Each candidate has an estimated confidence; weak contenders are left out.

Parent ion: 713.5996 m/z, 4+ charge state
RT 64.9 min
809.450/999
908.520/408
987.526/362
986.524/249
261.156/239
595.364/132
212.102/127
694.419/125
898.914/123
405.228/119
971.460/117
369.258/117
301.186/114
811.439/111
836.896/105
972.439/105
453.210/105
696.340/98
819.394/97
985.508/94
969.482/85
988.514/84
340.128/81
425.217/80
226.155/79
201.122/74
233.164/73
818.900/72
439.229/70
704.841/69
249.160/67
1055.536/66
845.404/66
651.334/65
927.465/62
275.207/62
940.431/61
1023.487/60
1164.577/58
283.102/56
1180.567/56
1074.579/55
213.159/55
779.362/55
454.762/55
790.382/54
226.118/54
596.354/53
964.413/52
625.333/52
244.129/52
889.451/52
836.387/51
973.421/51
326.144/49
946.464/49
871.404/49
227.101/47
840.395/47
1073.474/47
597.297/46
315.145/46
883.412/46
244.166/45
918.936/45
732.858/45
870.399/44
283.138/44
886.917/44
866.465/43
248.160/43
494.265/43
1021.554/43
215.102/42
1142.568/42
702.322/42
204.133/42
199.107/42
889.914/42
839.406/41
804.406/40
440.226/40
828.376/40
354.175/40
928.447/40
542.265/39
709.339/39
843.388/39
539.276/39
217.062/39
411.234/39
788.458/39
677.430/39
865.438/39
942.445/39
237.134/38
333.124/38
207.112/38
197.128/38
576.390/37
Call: LVRPEVDVM[Oxidation]C[Carbamidomethyl]TAFHD[Carbamidomethyl]NEETFLKK, 0.20 or LVRPEVDVM[Oxidation]C[Carbamidomethyl]TAFHDNEE[Carbamidomethyl]TFLKK, 0.20 or LVRPEVDVM[Oxidation]C[Carbamidomethyl]TAFHDNE[Carbamidomethyl]ETFLKK, 0.20 or LVRPEVDVM[Oxidation]C[Carbamidomethyl]TAFH[Carbamidomethyl]DNEETFLKK, 0.05
The site of the modification is ambiguous.
Marked peaks for the leading candidate:
213.16	b2
275.21	y2
333.12	int. C[Carbamidomethyl]TA
369.26	b3
405.23	b7(2+)
439.23	y7-NH3(2+)
454.76	b8(2+)
694.42	b6
709.34	parent-NH3(4+)
732.86	y11(2+)
809.45	b7
818.90	y13(2+)
828.38	y20(3+)
889.91	y14-H2O(2+)
898.91	y14(2+)
908.52	b8
940.43	y15-CH4SO(2+)
972.44	y15(2+)
1180.57	y9

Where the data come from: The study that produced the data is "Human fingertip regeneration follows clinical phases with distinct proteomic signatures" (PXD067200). Species: Homo sapiens. Human fingertip amputations were treated with a silicone finger cap with a reservoir from which wound fluid was collected at regular intervals during regeneration. Wound fluid proteomes were profiled by gel-based LC-MS/MS to characterize four clinically defined regeneration phases (coagulation, hypergranulation, proliferation, epithelialization). Each wound fluid sample was separated on a gel and cut into several regions that were measured separately. Sample details: material: wound fluid; clinical group: fingertip amputation wound; treatment: silicone finger cap. Digestion of the proteins employed trypsin. The spectra were recorded on Q Exactive HF.